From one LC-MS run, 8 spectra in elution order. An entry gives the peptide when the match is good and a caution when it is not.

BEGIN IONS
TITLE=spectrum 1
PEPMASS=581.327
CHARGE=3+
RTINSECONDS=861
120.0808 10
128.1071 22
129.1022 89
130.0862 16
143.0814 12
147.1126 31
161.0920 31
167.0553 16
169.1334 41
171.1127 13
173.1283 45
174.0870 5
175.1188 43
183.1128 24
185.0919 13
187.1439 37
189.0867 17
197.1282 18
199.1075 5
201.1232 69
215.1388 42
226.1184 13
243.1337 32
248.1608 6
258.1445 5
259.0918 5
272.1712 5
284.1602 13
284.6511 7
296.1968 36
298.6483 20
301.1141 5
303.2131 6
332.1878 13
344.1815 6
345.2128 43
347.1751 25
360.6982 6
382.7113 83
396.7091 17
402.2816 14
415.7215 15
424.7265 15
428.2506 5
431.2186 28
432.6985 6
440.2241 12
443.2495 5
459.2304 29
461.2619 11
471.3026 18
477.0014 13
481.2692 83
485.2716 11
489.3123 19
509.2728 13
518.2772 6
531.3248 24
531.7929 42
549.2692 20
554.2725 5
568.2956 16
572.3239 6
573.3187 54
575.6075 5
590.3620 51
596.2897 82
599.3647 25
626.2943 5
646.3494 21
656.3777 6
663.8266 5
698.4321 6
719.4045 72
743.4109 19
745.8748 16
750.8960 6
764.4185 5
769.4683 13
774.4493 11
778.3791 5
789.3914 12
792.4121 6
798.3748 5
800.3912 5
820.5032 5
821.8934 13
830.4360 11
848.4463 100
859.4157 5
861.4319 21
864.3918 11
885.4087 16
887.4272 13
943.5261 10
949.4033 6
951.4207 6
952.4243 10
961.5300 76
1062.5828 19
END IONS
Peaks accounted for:
y1 +R	175.1188
y2 +P	272.1712
y4 +AK	471.3026
y5 +Q	599.3647
y6 +V	698.4321
y7 +A	769.4683
b8	859.4157
Candidate peptides:
#1 LKNGETTDLAVQAKPR via the M+1 peak (0.85)
#2 another sequence or form (0.15)

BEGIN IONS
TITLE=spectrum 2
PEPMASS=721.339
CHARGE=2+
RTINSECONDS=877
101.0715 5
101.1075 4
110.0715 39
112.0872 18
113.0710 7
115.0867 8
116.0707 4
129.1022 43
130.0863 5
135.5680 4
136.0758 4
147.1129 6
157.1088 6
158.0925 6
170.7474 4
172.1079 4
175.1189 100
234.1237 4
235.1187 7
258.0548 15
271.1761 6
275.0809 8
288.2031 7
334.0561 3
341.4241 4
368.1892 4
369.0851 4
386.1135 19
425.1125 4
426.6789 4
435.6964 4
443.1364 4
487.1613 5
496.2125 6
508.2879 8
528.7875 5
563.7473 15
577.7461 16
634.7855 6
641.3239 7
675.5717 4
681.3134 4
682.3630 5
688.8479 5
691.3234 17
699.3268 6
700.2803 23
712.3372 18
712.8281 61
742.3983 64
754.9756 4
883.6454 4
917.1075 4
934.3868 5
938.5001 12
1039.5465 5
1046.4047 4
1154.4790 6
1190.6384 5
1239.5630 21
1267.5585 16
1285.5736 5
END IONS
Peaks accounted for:
y1 +R	175.1189
y2 +L	288.2031
y4 +GY	508.2879
y6 +PH	742.3983
y9++ +TGR	528.7875
y11++ +NQ(-nh3)	641.3239
b2 +C(cam)N	275.0809
b3 +Q(-nh3)	386.1135
b4 +T	487.1613
b6 +GR	700.2803
b8 +PH	934.3868
b9++ +G	496.2125
b10 +Y	1154.4790
b10++	577.7461
b11 +L	1267.5585
y1-H2O	157.1088
y1-NH3	158.0925
y2-NH3	271.1761
y8-NH3	938.5001
y9-NH3	1039.5465
b2-NH3	258.0548
b3-NH3	369.0851
a11	1239.5630
prec-H2O++	712.3372
prec-NH3++	712.8281
int(PH)	235.1187
immonium H	110.0715
immonium R-NH3	112.0872
immonium Y	136.0758
Candidate peptides:
#1 C(cam)NQ(-nh3)TGRPHGYLR (0.40)
#2 C(cam)N(-nh3)QTGRPHGYLR (0.35)
#3 another sequence or form (0.25)
The peaks do not settle the modification site.

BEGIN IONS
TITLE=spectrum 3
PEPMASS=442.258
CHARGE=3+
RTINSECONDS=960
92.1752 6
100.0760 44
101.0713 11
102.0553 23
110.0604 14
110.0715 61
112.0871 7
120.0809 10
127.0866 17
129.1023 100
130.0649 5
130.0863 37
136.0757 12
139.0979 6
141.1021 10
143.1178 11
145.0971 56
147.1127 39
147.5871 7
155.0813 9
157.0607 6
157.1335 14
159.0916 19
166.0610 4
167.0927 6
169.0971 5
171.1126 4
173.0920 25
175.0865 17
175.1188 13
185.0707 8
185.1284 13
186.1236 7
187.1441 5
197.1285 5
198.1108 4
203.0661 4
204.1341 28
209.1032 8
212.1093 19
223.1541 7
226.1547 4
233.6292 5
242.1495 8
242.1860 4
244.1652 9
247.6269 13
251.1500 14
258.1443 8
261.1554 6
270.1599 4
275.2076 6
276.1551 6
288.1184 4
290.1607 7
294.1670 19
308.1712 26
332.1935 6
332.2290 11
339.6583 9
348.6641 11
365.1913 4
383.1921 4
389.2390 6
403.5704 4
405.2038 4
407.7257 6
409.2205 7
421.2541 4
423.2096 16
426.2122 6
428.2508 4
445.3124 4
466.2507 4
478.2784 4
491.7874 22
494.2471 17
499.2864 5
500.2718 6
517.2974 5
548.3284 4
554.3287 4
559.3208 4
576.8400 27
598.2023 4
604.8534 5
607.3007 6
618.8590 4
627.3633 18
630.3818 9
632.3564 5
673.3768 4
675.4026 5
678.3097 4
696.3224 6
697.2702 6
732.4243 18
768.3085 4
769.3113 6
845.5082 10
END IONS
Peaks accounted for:
y1 +K	147.1127
y2 +K(cam)	332.2290
y3 +L	445.3124
y5 +ET	675.4026
y6 +G	732.4243
y7 +L	845.5082
y8++ +H	491.7874
y9++ +L	548.3284
y10++ +G	576.8400
y11++ +T	627.3633
b2 +AT	173.0920
y1-H2O	129.1023
y1-NH3	130.0863
b2-H2O	155.0813
b7-H2O	632.3564
a2	145.0971
int(GET)	288.1184
int(GLH)	308.1712
int(TGLH)	409.2205
int(GLHL)	421.2541
immonium E	102.0553
immonium H	110.0715
Candidate peptides:
#1 ATGLHLGETLK(cam)K (0.70)
#2 another sequence or form (0.30)

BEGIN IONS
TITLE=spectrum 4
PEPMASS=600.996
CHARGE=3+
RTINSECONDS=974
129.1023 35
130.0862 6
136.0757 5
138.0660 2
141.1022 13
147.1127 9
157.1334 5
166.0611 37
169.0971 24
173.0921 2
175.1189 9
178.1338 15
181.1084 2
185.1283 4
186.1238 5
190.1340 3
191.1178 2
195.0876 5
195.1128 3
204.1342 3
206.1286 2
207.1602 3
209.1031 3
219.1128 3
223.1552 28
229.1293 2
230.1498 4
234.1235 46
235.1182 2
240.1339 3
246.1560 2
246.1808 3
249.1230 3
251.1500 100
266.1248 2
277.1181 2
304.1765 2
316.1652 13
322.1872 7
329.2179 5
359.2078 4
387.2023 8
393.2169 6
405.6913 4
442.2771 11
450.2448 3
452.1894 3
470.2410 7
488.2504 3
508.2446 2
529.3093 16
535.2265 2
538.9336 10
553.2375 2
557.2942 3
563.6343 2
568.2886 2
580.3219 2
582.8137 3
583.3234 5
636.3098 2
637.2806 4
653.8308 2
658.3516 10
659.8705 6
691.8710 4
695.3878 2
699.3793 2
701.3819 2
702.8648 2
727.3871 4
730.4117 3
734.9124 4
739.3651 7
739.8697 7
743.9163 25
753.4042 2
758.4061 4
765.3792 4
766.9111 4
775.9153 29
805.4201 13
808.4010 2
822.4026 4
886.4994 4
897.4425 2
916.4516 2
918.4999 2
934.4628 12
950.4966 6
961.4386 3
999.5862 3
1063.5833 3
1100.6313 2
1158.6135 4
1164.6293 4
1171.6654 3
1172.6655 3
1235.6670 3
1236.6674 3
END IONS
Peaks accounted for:
y1 +K	147.1127
y2 +V	246.1808
y3 +M(ox)	393.2169
y4 +D	508.2446
y5 +E	637.2806
y6 +K(cam)	822.4026
y7 +K	950.4966
y8 +L	1063.5833
y9 +T	1164.6293
y9++	582.8137
y10 +A	1235.6670
y11++ +F	691.8710
y12++ +A	727.3871
y13++ +P	775.9153
b2 +LH	251.1500
y1-H2O	129.1023
y1-NH3	130.0862
y3-CH4SO	329.2179
y6-CH4SO	758.4061
y7-CH4SO	886.4994
y8-CH4SO	999.5862
y9-CH4SO	1100.6313
y10-CH4SO	1171.6654
y11-CH4SO++	659.8705
y12-CH4SO++	695.3878
y13-CH4SO++	743.9163
y13-H2O++	766.9111
a2	223.1552
int(PAF)	316.1652
int(PAFA)	387.2023
int(PAFAT)	488.2504
y10-CH4SO isotope	1172.6655
y10 isotope	1236.6674
Candidate peptides:
#1 LHPAFATLKK(cam)EDM(ox)VK (0.40)
#2 LHPAFATLK(cam)KEDM(ox)VK (0.35)
#3 another sequence or form (0.25)
The peaks do not settle the modification site.

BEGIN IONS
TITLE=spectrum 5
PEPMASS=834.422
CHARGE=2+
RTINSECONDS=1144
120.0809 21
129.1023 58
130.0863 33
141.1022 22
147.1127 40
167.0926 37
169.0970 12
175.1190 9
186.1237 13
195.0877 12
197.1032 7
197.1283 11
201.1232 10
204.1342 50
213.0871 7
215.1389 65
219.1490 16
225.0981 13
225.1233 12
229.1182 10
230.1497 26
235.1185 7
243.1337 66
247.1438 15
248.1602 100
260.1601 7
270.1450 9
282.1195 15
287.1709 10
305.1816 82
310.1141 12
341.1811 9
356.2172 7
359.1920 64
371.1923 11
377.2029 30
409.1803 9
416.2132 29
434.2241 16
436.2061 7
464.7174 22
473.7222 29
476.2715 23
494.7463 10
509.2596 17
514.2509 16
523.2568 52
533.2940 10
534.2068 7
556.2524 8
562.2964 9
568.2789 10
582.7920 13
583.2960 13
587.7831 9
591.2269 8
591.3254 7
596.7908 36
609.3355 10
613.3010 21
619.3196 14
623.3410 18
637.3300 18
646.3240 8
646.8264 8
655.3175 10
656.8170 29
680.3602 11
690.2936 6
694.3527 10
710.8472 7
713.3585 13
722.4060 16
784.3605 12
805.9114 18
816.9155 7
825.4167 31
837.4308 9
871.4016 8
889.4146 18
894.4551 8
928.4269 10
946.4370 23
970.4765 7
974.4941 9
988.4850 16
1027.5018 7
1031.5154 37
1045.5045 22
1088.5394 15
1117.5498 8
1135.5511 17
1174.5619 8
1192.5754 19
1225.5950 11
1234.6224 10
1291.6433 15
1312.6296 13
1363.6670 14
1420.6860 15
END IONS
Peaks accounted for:
y1 +K	147.1127
y2 +T	248.1602
y3 +E	377.2029
y4 +V	476.2715
y5 +F	623.3410
y6 +V	722.4060
y7 +D	837.4308
y8 +H	974.4941
y9 +G	1031.5154
y10 +H(cam)	1225.5950
y10++	613.3010
y11 +S	1312.6296
y11++	656.8170
y12++ +I	713.3585
b2 +EL	243.1337
b3 +I	356.2172
b5 +SH(cam)	637.3300
b6 +G	694.3527
b7++ +H	416.2132
b8 +D	946.4370
b8++	473.7222
b9 +V	1045.5045
b9++	523.2568
b10 +F	1192.5754
b10++	596.7908
b11 +V	1291.6433
b11++	646.3240
b12 +E	1420.6860
b12++	710.8472
y1-H2O	129.1023
y1-NH3	130.0863
y2-H2O	230.1497
y3-H2O	359.1920
b2-H2O	225.1233
b5-H2O	619.3196
b8-H2O	928.4269
b8-H2O++	464.7174
b9-H2O	1027.5018
b9-H2O++	514.2509
b10-H2O	1174.5619
b10-H2O++	587.7831
a2	215.1389
a5	609.3355
prec-H2O++	825.4167
int(GH-CO)	167.0926
int(GH)	195.0877
int(IS)	201.1232
int(VF-CO)	219.1490
int(VE)	229.1182
int(VF)	247.1438
int(SH(cam))	282.1195
int(GHD)	310.1141
int(GHDV)	409.1803
immonium F	120.0809
b11++ isotope	646.8264
Candidate peptides:
#1 ELISH(cam)GHDVFVETK (0.65)
#2 ELISHGH(cam)DVFVETK (0.05)
#3 another sequence or form (0.30)
The peaks do not settle the modification site.

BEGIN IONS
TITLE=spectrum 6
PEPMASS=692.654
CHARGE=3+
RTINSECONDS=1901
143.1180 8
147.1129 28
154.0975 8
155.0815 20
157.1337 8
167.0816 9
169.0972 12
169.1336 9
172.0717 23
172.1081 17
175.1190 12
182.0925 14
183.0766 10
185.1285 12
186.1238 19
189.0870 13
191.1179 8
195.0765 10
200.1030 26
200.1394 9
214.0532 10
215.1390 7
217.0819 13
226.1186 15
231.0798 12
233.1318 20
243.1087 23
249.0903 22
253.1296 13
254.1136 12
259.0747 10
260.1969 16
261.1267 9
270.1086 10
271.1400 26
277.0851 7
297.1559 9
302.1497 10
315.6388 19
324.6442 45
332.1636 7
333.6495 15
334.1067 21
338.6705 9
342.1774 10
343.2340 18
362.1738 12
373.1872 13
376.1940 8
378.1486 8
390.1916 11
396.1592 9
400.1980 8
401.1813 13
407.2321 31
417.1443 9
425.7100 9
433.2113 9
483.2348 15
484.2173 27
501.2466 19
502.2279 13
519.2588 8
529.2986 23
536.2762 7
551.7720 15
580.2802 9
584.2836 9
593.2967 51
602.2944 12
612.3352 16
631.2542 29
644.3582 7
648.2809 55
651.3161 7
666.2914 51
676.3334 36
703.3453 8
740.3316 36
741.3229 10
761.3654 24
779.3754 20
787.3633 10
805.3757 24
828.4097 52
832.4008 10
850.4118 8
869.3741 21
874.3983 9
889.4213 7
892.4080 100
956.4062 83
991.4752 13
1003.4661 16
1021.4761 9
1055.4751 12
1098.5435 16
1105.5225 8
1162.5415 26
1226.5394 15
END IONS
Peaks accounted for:
y1 +K	147.1129
y2 +I	260.1969
y6	740.3316
y7 +E	869.3741
y8 +S	956.4062
y9 +V	1055.4751
y11 +GN	1226.5394
b2 +QA	200.1030
b3 +A	271.1400
b5 +FT	519.2588
b6 +M(ox)	666.2914
b7 +I	779.3754
b8 +A	850.4118
b10 +GN	1021.4761
b2-H2O	182.0925
b2-NH3	183.0766
b3-H2O	253.1296
b3-NH3	254.1136
b4-H2O	400.1980
b4-NH3	401.1813
b5-H2O	501.2466
b5-NH3	502.2279
b6-CH4SO	602.2944
b6-H2O	648.2809
b7-H2O	761.3654
b8-H2O	832.4008
b9-H2O	889.4213
b10-H2O	1003.4661
a2	172.1081
int(AGN)	243.1087
int(M(ox)IA)	332.1636
int(AGNV)	342.1774
int(TM(ox)I)	362.1738
int(FTM(ox)-H2O)	378.1486
int(FTM(ox))	396.1592
int(TM(ox)IA)	433.2113
Candidate peptides:
#1 QAAFTM(ox)IAGNVSEMGEM(diox)IK (0.55)
#2 QAAFTM(ox)IAGNVSEM(diox)GEMIK (0.30)
The peaks do not settle the modification site.

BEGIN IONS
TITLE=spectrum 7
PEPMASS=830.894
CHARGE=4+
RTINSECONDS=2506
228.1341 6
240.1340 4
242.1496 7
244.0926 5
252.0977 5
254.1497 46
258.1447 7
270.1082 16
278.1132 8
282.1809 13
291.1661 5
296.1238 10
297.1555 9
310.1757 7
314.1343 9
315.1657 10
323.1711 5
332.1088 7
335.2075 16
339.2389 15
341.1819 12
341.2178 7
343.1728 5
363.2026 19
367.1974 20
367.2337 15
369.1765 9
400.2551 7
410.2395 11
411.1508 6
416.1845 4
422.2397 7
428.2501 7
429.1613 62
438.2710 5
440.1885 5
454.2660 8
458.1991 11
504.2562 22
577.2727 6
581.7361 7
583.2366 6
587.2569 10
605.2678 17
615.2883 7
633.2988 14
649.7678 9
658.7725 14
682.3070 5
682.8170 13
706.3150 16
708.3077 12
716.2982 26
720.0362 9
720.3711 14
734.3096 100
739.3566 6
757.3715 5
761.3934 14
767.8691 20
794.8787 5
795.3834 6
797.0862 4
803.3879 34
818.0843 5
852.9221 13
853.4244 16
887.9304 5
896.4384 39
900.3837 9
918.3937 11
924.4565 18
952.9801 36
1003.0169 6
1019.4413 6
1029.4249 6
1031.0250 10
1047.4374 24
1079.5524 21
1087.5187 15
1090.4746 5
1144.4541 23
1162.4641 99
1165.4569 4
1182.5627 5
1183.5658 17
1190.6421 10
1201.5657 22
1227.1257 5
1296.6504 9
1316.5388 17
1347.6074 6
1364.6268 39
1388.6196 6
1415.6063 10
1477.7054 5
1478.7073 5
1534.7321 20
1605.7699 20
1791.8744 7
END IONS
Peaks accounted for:
y2 +YK	310.1757
y3 +G	367.1974
y4 +H	504.2562
y5 +E	633.2988
y6 +K	761.3934
y7 +Y	924.4565
y8 +Y	1087.5187
y9 +N	1201.5657
y10 +Y	1364.6268
y10++	682.8170
y11 +I	1477.7054
y11++	739.3566
y12 +G	1534.7321
y12++	767.8691
y13 +A	1605.7699
y13++	803.3879
y14++ +V	852.9221
y15 +S	1791.8744
y15++	896.4384
y16++ +I	952.9801
y18++ +GV	1031.0250
y19++ +P	1079.5524
y19+++	720.0362
b3 +EGR	343.1728
b4 +D	458.1991
b5 +F	605.2678
b6 +E	734.3096
b7++ +P	416.1845
b8 +S	918.3937
b9 +E	1047.4374
b10 +D	1162.4641
b10++	581.7361
b12 +PG	1316.5388
b12++	658.7725
b13 +V	1415.6063
b13++	708.3077
y5-H2O	615.2883
y10-NH3	1347.6074
y13-NH3++	794.8787
y15-NH3++	887.9304
b4-H2O	440.1885
b5-H2O	587.2569
b6-H2O	716.2982
b8-H2O	900.3837
b9-H2O	1029.4249
b10-H2O	1144.4541
b12-H2O++	649.7678
a5	577.2727
a6	706.3150
a9	1019.4413
int(VAG)	228.1341
int(KE-H2O)	240.1340
int(AGI)	242.1496
int(PGV)	254.1497
int(KE)	258.1447
int(DPG)	270.1082
int(YN)	278.1132
int(EPS-H2O)	296.1238
int(EPS)	314.1343
int(SVAG)	315.1657
int(SED)	332.1088
int(VAGI)	341.2178
int(PGVI)	367.2337
int(DPGV)	369.1765
int(PSED)	429.1613
int(PGVIS)	454.2660
int(PSEDPG)	583.2366
y19+++ isotope	720.3711
y13-NH3++ isotope	795.3834
y14++ isotope	853.4244
y11 isotope	1478.7073
Candidate peptides:
#1 EGRDFEPSEDPGVISVAGIYNYYKEHGYK via the M+1 peak (0.99)

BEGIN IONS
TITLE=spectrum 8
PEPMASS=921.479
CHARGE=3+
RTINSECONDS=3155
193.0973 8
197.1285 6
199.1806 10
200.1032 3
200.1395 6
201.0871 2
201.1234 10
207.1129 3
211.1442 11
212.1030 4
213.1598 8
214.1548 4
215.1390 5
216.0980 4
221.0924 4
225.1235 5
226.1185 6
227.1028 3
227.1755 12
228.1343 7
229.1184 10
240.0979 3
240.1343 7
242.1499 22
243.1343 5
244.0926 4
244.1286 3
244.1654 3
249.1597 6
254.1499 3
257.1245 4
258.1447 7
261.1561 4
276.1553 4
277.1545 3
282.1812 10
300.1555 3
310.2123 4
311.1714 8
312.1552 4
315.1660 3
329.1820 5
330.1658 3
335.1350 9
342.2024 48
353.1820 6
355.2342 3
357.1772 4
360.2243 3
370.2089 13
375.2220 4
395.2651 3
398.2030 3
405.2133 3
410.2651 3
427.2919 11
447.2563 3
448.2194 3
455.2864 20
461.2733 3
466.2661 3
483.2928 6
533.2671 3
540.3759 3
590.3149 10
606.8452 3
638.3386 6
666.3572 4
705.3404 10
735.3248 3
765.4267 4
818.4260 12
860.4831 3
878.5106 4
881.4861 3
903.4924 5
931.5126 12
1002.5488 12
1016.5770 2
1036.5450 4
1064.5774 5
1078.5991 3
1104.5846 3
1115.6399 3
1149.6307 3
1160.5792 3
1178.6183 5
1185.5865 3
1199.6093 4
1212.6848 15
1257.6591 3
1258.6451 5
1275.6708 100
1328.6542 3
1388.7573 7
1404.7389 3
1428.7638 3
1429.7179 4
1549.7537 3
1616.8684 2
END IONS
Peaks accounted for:
y2 +EK	276.1553
y3 +V	375.2220
y5 +SQ	590.3149
y6 +D	705.3404
y7 +L	818.4260
y8 +L	931.5126
y9 +A	1002.5488
y10 +L	1115.6399
y11 +P	1212.6848
y11++	606.8452
y13 +SE	1428.7638
b2 +IQ	242.1499
b3 +Q	370.2089
b4 +L	483.2928
b13	1549.7537
y2-H2O	258.1447
b2-NH3	225.1235
b3-NH3	353.1820
a2	214.1548
int(PLA)	282.1812
int(ADK)	315.1660
int(LLD)	342.2024
int(QLI)	355.2342
int(QVE)	357.1772
int(PLAL)	395.2651
Candidate peptides:
#1 IQQLIEM(ox)ADKFSEPLALLDSQVEK via the M+1 peak (0.99)

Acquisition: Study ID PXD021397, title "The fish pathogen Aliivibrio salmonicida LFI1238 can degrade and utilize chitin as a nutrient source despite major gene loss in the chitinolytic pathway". In terms of species, the sample is from Aliivibrio salmonicida LFI1238. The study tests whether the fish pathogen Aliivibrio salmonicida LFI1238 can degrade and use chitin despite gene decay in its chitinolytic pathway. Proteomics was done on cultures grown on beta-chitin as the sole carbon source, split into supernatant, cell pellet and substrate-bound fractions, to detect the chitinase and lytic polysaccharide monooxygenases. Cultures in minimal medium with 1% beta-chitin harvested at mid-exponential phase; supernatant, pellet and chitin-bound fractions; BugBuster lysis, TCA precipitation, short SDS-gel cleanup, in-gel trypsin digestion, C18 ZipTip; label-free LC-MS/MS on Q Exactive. Conditions of this sample: strain: LFI1238; medium: minimal medium with 1% beta-chitin as sole carbon source; time: mid-exponential phase. The enzyme used for digestion was trypsin. The fragmentation method was HCD, and the measurements were made on Q Exactive.